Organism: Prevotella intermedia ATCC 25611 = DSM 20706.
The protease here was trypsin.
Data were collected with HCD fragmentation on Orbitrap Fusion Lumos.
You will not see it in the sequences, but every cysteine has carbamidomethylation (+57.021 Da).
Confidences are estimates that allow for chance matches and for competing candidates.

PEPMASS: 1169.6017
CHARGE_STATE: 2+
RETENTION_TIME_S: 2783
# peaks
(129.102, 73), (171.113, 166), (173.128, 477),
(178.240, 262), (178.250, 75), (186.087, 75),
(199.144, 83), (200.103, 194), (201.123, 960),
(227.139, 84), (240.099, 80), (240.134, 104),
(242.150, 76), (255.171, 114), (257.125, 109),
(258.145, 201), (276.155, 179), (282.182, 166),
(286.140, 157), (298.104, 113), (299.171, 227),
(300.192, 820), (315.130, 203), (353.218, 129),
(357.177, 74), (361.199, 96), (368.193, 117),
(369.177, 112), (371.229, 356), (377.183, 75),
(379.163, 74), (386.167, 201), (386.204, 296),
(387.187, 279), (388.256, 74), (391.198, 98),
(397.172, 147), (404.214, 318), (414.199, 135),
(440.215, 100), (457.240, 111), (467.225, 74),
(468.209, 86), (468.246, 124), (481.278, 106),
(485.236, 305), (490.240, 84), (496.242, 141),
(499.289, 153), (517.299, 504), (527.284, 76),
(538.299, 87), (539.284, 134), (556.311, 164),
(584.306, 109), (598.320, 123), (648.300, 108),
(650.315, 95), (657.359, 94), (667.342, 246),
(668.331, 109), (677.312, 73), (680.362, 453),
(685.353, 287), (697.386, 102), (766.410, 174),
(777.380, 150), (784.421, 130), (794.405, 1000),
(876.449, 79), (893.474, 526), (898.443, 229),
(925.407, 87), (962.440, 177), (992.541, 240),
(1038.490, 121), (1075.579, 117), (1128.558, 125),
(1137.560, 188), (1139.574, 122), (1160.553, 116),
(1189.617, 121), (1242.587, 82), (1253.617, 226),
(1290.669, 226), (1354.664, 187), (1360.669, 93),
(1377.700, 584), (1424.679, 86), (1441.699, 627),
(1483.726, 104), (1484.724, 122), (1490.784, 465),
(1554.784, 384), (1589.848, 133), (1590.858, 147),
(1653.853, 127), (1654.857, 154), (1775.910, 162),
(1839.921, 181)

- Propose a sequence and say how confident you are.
  - SIVAQGEVLSTNM(+15.99)VVNYLQEK - 99%

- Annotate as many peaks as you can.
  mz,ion
129.102,y1-H2O
171.113,internal-VA
173.128,a2
186.087,internal-QG
199.144,internal-VV
200.103,internal-AQ
201.123,b2
242.150,internal-LQ
257.125,internal-AQG
258.145,y2-H2O
276.155,y2
282.182,b3-H2O
286.140,internal-GEV
299.171,internal-VAQ
300.192,b3
315.130,internal-QGE
353.218,b4-H2O
371.229,b4
377.183,internal-VNY
386.167,internal-AQGE
386.204,y3-H2O
387.187,y3-NH3
391.198,internal-NYL
404.214,y3
414.199,internal-QGEV
481.278,b5-H2O
499.289,b5
517.299,y4
538.299,b6-H2O
539.284,b6-NH3
556.311,b6
657.359,a7
667.342,b7-H2O
668.331,b7-NH3
680.362,y5
685.353,b7
766.410,b8-H2O
777.380,y6-NH3
784.421,b8
794.405,y6
876.449,y7-NH3
893.474,y7
992.541,y8
1075.579,y9-CH4SO
1139.574,y9
1189.617,y10-CH4SO
1253.617,y10
1290.669,y11-CH4SO
1354.664,y11
1377.700,y12-CH4SO
1424.679,y12-NH3
1441.699,y12
1490.784,y13-CH4SO
1554.784,y13
1589.848,y14-CH4SO
1590.858,y14-CH4SO M+1
1653.853,y14
1654.857,y14 M+1
1775.910,y16-CH4SO
1839.921,y16

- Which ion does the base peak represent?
  mz=794.405; ion=y6; description=the last 6 residues (NYLQEK), charge 1+

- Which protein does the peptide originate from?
  Aspartokinase (CUB97_09100, A0A2M8MB41), residues 114 to 134 (shared; other genes: 10).

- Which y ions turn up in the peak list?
  y2, y3, y4, y5, y6, y7, y8, y9, y10, y11, y12, y13, y14 and y16.